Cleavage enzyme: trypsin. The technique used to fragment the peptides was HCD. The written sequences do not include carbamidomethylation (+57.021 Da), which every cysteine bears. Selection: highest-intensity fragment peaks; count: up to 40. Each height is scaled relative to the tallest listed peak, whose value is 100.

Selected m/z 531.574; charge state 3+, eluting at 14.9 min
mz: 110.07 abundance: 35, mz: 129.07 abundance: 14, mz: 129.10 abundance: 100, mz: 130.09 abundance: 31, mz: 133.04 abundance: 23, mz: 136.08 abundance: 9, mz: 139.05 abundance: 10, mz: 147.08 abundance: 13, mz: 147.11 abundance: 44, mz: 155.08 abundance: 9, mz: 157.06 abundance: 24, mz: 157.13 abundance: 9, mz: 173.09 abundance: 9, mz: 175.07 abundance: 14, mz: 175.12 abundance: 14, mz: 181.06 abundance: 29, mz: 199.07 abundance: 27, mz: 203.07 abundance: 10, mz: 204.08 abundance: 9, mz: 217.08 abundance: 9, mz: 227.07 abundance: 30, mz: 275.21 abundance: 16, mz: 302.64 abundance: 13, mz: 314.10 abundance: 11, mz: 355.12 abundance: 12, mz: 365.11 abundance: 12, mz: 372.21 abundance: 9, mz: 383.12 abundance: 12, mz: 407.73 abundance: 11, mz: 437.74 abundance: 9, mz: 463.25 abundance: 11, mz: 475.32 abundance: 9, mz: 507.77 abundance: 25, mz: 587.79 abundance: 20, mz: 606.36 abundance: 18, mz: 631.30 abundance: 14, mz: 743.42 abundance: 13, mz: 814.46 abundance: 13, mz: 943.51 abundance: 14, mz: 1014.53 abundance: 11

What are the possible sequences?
{"EDSSCAEAHMTVKK": "99%"}

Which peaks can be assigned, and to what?
147.11: y1
275.21: y2
475.32: y4
606.36: y5
743.42: y6
372.21: y6²⁺
814.46: y7
407.73: y7²⁺
943.51: y8
1014.53: y9
507.77: y9²⁺
587.79: y10²⁺
631.30: y11²⁺
129.10: y1-H2O
130.09: y1-NH3
463.25: y8-H2O²⁺
227.07: b2-H2O
314.10: b3-H2O
217.08: a2
147.08: int. SS-CO
157.06: int. SS-H2O
175.07: int. SS
203.07: int. DS
110.07: imm H
133.04: imm C(cam)

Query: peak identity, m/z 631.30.
m/z 631.30, ion y11²⁺, the last 11 residues (SCAEAHMTVKK), charge 2+.

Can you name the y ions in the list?
y1, y2, y4, y5, y6, y7, y8, y9, y10 and y11.

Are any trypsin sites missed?
1, after K13.

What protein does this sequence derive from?
Heterolocus tagous nuclear ribonucleoprotein A2 (EmuJ_000762600, A0A068YCY1), residues 96 to 109.